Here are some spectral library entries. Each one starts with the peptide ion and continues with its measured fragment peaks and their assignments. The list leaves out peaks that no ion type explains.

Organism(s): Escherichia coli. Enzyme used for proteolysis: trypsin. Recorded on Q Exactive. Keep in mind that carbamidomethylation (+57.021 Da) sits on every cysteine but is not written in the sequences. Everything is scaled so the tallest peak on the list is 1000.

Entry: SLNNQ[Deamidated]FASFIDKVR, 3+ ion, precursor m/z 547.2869
    [120.081,165] [imm. F]
    [173.129,1000] [a(2)]
    [175.119,74] [y(1)]
    [191.118,20] [FA-CO internal]
    [201.098,14] [NN-CO internal]
    [201.123,138] [b(2)]
    [216.098,17] [NQ[Deamidated]-CO internal]
    [219.113,11] [FA internal]
    [228.134,10] [LN internal]
    [229.093,142] [NN internal]
    [244.093,42] [NQ[Deamidated] internal]
    [274.188,40] [y(2)]
    [306.145,13] [FAS internal]
    [315.700,15] [y(5)++]
    [358.135,86] [NNQ[Deamidated] internal]
    [389.233,16] [y(6)++]
    [391.162,10] [NQ[Deamidated]F internal]
    [402.283,113] [y(3)]
    [432.751,68] [y(7)++]
    [468.271,62] [y(8)++]
    [517.309,89] [y(4)]
    [541.804,86] [y(9)++]
    [597.322,51] [y(10)-H2O++]
    [606.326,17] [y(10)++]
    [630.393,84] [y(5)]
    [663.349,40] [y(11)++]
    [711.862,39] [y(12)-NH3++]
    [720.365,39] [y(12)++]
    [777.463,76] [y(6)]
    [864.497,156] [y(7)]
    [935.531,145] [y(8)]
    [1082.602,106] [y(9)]
    [1211.647,19] [y(10)]
Estimated confidence: 95%